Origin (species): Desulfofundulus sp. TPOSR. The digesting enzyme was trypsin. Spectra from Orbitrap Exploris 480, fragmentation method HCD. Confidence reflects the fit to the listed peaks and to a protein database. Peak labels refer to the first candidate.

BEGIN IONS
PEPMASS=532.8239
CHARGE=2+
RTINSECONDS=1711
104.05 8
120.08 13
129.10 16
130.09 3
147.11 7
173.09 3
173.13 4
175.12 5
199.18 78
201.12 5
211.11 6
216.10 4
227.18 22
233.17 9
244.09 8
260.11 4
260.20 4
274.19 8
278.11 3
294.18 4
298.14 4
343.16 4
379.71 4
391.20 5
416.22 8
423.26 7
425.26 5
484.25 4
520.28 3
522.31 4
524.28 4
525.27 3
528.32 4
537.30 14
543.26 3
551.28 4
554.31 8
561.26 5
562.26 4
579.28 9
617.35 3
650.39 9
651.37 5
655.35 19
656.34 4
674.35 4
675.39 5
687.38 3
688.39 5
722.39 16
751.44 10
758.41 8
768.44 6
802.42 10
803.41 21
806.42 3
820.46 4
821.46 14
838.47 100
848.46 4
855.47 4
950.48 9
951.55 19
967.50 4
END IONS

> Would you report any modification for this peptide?
No modification to report.

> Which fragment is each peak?
147.11 is y1, 260.20 is y2, 423.26 is y3, 537.30 is y4, 650.39 is y5, 751.44 is y6, 838.47 is y7, 951.55 is y8, 227.18 is b2, 129.10 is y1-H2O, 130.09 is y1-NH3, 520.28 is y4-NH3, 820.46 is y7-H2O, 199.18 is a2, 173.13 is LS-CO internal, 201.12 is LS internal, 278.11 is NY internal, 391.20 is INY internal, 416.22 is STIN internal

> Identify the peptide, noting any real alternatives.
LLSTINYLK
Match confidence: 99%
Alternative assignments: none close

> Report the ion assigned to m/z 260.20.
The peak at m/z 260.20 comes from y2, that is, the last 2 residues (LK), charge 1+.